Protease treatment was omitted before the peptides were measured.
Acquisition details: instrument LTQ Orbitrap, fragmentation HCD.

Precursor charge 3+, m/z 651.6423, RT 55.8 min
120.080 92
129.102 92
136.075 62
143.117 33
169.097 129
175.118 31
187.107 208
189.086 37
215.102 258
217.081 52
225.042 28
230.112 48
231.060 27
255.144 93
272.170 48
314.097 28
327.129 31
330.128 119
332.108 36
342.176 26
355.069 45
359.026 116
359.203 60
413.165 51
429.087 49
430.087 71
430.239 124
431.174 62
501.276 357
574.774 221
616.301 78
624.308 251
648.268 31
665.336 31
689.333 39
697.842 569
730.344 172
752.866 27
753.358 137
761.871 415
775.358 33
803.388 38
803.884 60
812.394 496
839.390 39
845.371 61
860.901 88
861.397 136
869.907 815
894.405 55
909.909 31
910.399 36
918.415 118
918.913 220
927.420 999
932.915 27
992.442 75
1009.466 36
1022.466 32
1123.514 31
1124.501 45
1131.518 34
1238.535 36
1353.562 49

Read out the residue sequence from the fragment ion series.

The 3+ precursor at m/z 651.6423 corresponds to a neutral mass of 1951.905 Da.

y ions read from the C-terminal end; the starting point is water plus a proton (19.018):
y1 175.118: +156.100 = R
y2 272.170: +97.052 = P
y3 359.203: +87.033 = S
y4 430.239: +71.036 = A
y5 501.276: +71.037 = A
y6 616.301: +115.025 = D
y7 730.344: +114.043 = N
y8 845.371: +115.027 = D
y9 992.442: +147.071 = F
MH+ exceeds the last y ion by 960.47, corresponding to residues not identified by this step

Take a proton (1.007) as the start and read the b series from the N-terminus:
b2 215.102: +214.095 = a gap that may be D + V (this step gives no order)
b3 330.128: +115.026 = D
b4 431.174: +101.046 = T

b 431.174 plus y 992.442 differs from the neutral mass plus two protons by 530.30 = residues not identified by this step

The steps fix {214.095}DT{530.30}FDNDAASPR, where a mass stands for residues that they leave open.

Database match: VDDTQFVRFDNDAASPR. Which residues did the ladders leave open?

214.095 = VD (calculated 214.095)
530.30 = QFVR (calculated 530.297)
The peptide's calculated mass is 1951.902 Da.

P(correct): 99%
Assigned peaks: 175.118 y1 | 272.170 y2 | 359.203 y3 | 430.239 y4 | 501.276 y5 | 616.301 y6 | 730.344 y7 | 845.371 y8 | 992.442 y9 | 574.774 y10^2 | 624.308 y11^2 | 697.842 y12^2 | 761.871 y13^2 | 812.394 y14^2 | 869.907 y15^2 | 927.420 y16^2 | 215.102 b2 | 330.128 b3 | 431.174 b4 | 255.144 y2-NH3 | 342.176 y3-NH3 | 1131.518 y10-NH3 | 689.333 y12-NH3^2 | 752.866 y13-H2O^2 | 753.358 y13-NH3^2 | 803.388 y14-H2O^2 | 803.884 y14-NH3^2 | 860.901 y15-H2O^2 | 861.397 y15-NH3^2 | 918.415 y16-H2O^2 | 918.913 y16-NH3^2 | 413.165 b4-H2O | 187.107 a2 | 189.086 int DT-CO | 217.081 int DT | 230.112 int TQ | 231.060 int DD | 314.097 int DDT-H2O | 332.108 int DDT | 120.080 Imm-F